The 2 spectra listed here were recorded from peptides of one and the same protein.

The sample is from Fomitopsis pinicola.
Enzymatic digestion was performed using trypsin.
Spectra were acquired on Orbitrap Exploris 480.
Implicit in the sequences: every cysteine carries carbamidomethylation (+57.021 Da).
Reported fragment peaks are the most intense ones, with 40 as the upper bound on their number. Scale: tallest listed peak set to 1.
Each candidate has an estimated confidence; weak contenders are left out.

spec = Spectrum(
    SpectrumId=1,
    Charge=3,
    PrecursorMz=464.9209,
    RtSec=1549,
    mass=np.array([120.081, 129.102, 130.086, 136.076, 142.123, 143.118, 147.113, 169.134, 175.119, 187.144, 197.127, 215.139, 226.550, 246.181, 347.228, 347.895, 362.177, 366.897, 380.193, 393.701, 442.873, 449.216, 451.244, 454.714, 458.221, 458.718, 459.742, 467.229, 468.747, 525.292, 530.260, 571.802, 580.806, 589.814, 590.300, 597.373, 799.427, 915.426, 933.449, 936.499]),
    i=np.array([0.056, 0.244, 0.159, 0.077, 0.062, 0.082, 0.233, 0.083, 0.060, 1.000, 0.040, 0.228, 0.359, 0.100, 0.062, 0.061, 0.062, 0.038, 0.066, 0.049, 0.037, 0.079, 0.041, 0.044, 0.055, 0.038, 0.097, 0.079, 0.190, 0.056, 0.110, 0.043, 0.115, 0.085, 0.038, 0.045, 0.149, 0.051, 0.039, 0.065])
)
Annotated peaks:
a2 187.144
y1-H2O 129.102
y1 147.113
b2 215.139
y8++ 468.747
y1-NH3 130.086
y7 799.427
y10-H2O++ 580.806
y2 246.181
y8-H2O++ 459.742
y10++ 589.814
b8++ 467.229
internal ELH 380.193
y8 936.499
y3 347.228
y9++ 525.292
b8-H2O++ 458.221
b8-H2O 915.426
y5 597.373
b2-H2O 197.127
b8 933.449
Ranking:
1. TIELHSDHLTVK (prob. 0.99)

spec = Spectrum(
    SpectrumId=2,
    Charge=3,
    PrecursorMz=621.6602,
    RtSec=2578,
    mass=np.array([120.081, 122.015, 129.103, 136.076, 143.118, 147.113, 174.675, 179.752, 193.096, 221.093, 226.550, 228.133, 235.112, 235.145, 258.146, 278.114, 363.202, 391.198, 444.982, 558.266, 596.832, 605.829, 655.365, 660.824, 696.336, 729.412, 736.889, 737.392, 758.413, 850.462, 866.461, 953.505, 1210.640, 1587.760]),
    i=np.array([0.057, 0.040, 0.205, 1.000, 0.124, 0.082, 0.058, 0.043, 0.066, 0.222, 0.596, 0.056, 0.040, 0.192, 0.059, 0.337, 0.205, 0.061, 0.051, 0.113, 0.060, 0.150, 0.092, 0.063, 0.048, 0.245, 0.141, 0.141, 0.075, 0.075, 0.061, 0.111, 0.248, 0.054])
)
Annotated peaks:
imm. Y 136.076
b3 278.114
y11 1210.640
y6 729.412
b2 221.093
y1-H2O 129.103
a4 363.202
y11++ 605.829
y13++ 736.889
y13++ isotope 737.392
y8 953.505
y12++ 655.365
y1 147.113
y16++ 850.462
a2 193.096
b4 391.198
y7 866.461
y2-H2O 258.146
internal GGI 228.133
Ranking:
1. YGGIYVGSLSHPDIKEK (prob. 0.99)

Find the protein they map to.
Pyruvate decarboxylase (FOMPIDRAFT_1025354, S8DTF3, Fomitopsis schrenkii).

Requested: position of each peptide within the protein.
YGGIYVGSLSHPDIKEK (279-295), TIELHSDHLTVK (326-337).

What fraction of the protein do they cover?
They cover 29 of 589 residues (5%).